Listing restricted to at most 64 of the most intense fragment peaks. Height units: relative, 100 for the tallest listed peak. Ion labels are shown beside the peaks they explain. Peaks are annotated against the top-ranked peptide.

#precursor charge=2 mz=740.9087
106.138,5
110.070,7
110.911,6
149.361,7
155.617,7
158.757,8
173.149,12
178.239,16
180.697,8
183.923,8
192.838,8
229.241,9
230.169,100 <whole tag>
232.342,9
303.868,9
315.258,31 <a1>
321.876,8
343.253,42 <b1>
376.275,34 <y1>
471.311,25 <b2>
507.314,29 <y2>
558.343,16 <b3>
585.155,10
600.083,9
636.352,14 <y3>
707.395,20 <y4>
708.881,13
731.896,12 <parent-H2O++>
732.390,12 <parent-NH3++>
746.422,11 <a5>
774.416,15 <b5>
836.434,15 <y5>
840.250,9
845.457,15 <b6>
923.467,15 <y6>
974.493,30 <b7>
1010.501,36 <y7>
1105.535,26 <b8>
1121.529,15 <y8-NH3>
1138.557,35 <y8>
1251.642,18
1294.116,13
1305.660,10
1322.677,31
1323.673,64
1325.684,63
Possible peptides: {"(+229.16)-LQSSEAEMK(+229.16)": 0.99}
Mods: a TMT 6/10/11-plex tag on the N-terminus and a TMT 6/10/11-plex tag on K9
Theoretical neutral mass: 1479.8009 Da
Precursor error: +1.3 ppm
Explained intensity: 60%
Bond coverage: 8 of 8
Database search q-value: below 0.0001
From protein: Ribosome receptor lysine/proline rich domain-containing protein (RRBP1, A0ABI7VW53)
Protein positions: 999-1007
Organism: Felis catus

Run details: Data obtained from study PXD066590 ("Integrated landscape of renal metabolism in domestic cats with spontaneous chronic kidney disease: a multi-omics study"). The sample analysed here came from Felis catus. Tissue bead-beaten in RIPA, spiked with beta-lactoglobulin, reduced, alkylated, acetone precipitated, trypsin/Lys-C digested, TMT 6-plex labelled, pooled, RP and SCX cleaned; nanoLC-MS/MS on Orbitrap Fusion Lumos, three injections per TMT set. The sample: material: kidney cortex. enzyme=trypsin. Measurements were performed with Orbitrap Fusion Lumos as the instrument.